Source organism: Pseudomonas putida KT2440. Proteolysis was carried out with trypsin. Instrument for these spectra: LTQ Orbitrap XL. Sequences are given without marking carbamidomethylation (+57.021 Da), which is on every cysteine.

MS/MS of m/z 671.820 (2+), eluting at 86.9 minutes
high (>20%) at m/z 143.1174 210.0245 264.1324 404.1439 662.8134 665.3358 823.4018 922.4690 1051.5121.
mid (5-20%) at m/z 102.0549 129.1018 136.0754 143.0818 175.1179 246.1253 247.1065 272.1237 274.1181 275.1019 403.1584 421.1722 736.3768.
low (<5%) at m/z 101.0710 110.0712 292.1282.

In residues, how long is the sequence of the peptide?
12 residues long.

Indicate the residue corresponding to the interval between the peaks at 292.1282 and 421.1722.
That is a gap of 129.0440, so it matches glutamate (E) (residue mass 129.0426).

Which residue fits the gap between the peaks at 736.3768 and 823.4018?
Observed difference: 87.0250. Matching residue: serine (S). Residue mass: 87.0320.

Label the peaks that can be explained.
y(1) +R = 175.1179, y(6) = 665.3358, y(7) +A = 736.3768, y(8) +S = 823.4018, y(9) +V = 922.4690, y(10) +E = 1051.5121, b(2) +QY = 292.1282, b(3) +E = 421.1722, b(2)-H2O = 274.1181, b(2)-NH3 = 275.1019, b(3)-H2O = 403.1584, b(3)-NH3 = 404.1439, a(1) = 101.0710, a(2) = 264.1324, parent-H2O(2+) = 662.8134, immonium E = 102.0549, immonium Y = 136.0754

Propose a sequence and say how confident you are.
{"QYEVSAYAQAGR": 0.99}

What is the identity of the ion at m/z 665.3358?
m/z 665.3358 is identified as y(6), representing the last 6 residues (YAQAGR), charge 1+.